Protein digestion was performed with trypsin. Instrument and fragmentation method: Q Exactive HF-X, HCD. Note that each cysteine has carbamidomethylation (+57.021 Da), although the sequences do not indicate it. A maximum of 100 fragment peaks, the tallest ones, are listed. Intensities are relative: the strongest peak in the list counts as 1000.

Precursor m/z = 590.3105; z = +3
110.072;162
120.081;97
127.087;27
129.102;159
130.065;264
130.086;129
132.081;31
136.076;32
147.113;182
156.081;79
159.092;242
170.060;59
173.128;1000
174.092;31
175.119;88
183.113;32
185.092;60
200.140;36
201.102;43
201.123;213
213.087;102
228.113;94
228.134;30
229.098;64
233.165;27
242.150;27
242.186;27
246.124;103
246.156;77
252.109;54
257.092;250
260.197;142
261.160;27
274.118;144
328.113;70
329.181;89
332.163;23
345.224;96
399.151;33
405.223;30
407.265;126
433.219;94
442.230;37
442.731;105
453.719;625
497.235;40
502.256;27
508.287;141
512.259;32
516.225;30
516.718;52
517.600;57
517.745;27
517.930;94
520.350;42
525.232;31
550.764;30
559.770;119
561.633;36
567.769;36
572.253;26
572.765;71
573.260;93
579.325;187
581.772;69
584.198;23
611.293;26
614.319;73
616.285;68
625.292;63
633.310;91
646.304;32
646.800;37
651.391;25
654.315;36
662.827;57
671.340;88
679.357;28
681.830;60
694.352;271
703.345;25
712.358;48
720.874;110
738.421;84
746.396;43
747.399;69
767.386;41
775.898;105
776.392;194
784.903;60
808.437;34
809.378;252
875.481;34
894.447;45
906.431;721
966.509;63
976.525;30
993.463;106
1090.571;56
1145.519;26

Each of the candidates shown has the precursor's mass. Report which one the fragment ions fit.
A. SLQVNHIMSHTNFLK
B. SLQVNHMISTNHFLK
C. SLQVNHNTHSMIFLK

Answer C: SLQVNHNTHSMIFLK. Matching b and y ions: 13 for A, 12 for B and 20 for C.

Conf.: firm, 99%
Fragment matches:
- 110.072: H immonium
- 120.081: F immonium
- 129.102: y1-18
- 130.086: y1-17
- 147.113: y1
- 173.128: a2
- 183.113: b2-18
- 201.123: b2
- 242.186: y2-18
- 260.197: y2
- 329.181: b3
- 332.163: SMI internal
- 407.265: y3
- 520.350: y4
- 550.764: b10-18(2+)
- 559.770: b10(2+)
- 614.319: y10(2+)
- 616.285: b11-18(2+)
- 625.292: b11(2+)
- 651.391: y5
- 662.827: y11-17(2+)
- 671.340: y11(2+)
- 679.357: b6
- 681.830: b12(2+)
- 712.358: y12-17(2+)
- 720.874: y12(2+)
- 738.421: y6
- 775.898: y13-18(2+)
- 776.392: y13-17(2+)
- 784.903: y13(2+)
- 875.481: y7
- 894.447: b8
- 976.525: y8
- 1090.571: y9
Probable second peptide in the scan: WSPDDAYVAR (2+, m/z 590.28): y1 175.119, y2 246.156, b2 274.118, y3 345.224, y4 508.287, y5 579.325, y6 694.352, y7 809.378, y8 906.431, y9 993.463